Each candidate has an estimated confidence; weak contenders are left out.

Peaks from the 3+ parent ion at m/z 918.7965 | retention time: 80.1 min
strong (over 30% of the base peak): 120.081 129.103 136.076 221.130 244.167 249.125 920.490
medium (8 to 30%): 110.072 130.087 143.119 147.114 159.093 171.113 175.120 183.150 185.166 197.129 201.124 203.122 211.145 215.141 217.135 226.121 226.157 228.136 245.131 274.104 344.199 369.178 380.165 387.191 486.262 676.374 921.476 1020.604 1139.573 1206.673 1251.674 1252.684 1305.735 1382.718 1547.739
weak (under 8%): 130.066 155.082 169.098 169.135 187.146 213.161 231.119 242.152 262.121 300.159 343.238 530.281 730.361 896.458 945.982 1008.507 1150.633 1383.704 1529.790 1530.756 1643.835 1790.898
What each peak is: 249.125 b2 | 221.130 a2 | 120.081 imm(F) | 244.167 y2 | 129.103 y1-H2O | 110.072 imm(H) | 380.165 b3 | 147.114 y1 | 203.122 int MV-CO | 215.141 int TL | 226.157 y2-H2O | 387.191 int GDTL | 130.087 y1-NH3 | 274.104 int GDT | 197.129 int VP | 1252.684 y11 13C | 1382.718 y12 | 185.166 int LV-CO | 1251.674 y11 | 228.136 int QV | 231.119 int MV | 343.238 y3 | 1790.898 y15 | 169.135 int VP-CO | 1150.633 y10 | 1529.790 y13 | 187.146 int TL-CO | 242.152 int LQ | 262.121 int FN | 1643.835 y14 | 213.161 int LV
Candidate peptides: {"TFMVGDTLVFNFMTNTHDVLQVPK": 0.90}
Theoretical neutral mass: 2753.3557 Da
Error: +4.3 ppm
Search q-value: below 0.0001
Observed mass: 2753.368 Da
Order taken from the database: T1-F2, V4-V9, N15-Q21

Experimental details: The proteins underwent trypsin digestion. The method of fragmentation was HCD.